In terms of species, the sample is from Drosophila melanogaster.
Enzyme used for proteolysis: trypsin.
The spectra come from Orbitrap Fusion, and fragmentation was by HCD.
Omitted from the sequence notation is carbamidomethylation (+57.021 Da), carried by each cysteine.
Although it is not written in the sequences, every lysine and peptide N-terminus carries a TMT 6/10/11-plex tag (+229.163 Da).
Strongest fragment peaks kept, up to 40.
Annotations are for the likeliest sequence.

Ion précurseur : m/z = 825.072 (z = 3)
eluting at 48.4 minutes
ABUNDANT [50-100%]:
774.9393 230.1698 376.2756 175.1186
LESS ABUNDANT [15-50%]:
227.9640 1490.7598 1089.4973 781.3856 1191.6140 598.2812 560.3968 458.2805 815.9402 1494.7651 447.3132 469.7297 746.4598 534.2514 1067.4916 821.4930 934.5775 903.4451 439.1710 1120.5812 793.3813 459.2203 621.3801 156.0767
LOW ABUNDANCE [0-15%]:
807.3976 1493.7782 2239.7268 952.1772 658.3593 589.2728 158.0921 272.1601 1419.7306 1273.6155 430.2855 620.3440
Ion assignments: intact tag at 230.1698; y1 at 376.2756; b8(2+) at 469.7297; b9(2+) at 534.2514; b10-H2O(2+) at 589.2728; b10(2+) at 598.2812; y3 at 620.3440; b9 at 1067.4916
Peptide call: AAHADGADEQMLGSNGVEDK (probable)
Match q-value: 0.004
Source protein: alpha-glucosidase (CD98hc, A0A0B4KGE4)
Taxon: Drosophila melanogaster
Precursor neutral mass: 2472.194 Da